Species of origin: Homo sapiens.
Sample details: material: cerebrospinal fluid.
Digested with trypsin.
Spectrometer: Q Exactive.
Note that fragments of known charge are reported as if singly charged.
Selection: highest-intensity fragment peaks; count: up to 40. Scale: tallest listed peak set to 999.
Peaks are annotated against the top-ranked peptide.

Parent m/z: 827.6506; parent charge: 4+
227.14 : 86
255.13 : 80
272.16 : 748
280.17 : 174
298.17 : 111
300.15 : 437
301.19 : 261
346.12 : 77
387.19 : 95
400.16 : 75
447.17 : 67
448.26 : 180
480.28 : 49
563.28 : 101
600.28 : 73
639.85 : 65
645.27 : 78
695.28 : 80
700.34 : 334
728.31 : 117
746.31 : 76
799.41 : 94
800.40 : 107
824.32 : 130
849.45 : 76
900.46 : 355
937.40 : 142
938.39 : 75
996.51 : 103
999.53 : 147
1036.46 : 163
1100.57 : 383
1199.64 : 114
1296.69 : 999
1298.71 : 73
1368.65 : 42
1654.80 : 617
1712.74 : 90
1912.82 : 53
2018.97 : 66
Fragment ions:
- y3, 301.19
- y4, 448.26
- y5, 563.28
- y6, 700.34
- y7, 799.41
- y8, 900.46
- y9, 999.53
- y10, 1100.57
- y11, 1199.64
- y12, 1296.69
- y19, 2018.97
- b2, 300.15
- b3, 387.19
- b5, 645.27
- b6, 746.31
- b17, 1912.82
- b6-H2O, 728.31
- a2, 272.16
- int(PVT-H2O), 280.17
- int(PVT), 298.17
- int(ESE), 346.12
- int(HDF), 400.16
- int(SEET), 447.17
Suggested sequence: (+57.02)-LESEETMVLEAHDAQGDVPVTVTVHDFPGK (low) or LE(+57.02)SEETMVLEAHDAQGDVPVTVTVHDFPGK (very low)
The fragments leave the site open.
Measured neutral mass: 3306.573 Da